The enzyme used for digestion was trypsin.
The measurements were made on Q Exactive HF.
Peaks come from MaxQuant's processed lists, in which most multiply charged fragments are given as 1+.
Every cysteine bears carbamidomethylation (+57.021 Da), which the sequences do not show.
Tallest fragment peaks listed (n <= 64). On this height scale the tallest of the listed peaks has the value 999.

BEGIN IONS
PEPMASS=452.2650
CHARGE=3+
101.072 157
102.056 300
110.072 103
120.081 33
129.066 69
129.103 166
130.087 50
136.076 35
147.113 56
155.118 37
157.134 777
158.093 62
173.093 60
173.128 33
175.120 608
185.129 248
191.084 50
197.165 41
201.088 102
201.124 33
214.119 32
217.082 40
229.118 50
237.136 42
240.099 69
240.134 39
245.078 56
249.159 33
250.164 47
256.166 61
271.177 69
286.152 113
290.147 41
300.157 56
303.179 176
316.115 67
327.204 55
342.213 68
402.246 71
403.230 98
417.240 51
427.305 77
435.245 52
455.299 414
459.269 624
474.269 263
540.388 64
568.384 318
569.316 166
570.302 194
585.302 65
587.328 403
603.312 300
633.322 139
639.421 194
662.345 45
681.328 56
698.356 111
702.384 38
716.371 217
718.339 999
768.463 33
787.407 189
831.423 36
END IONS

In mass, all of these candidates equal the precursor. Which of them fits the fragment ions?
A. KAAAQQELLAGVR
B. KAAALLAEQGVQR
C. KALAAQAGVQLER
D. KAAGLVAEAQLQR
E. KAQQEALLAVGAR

Option: B; peptide: KAAALLAEQGVQR.

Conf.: 0.99
Peak annotations: y1 175.120 | y2 303.179 | y3 402.246 | y4 459.269 | y5 587.328 | y6 716.371 | y7 787.407 | b3 271.177 | b4 342.213 | b5 455.299 | b6 568.384 | b7 639.421 | b8 768.463 | y1-NH3 158.093 | y2-NH3 286.152 | y5-NH3 570.302 | y6-H2O 698.356 | a5 427.305 | a6 540.388 | AL-CO internal 157.134 | AE-CO internal 173.093 | AL internal 185.129 | AE internal 201.088 | AAA internal 214.119 | AAL internal 256.166 | AAAL internal 327.204 | Imm-Q 101.072 | Imm-E 102.056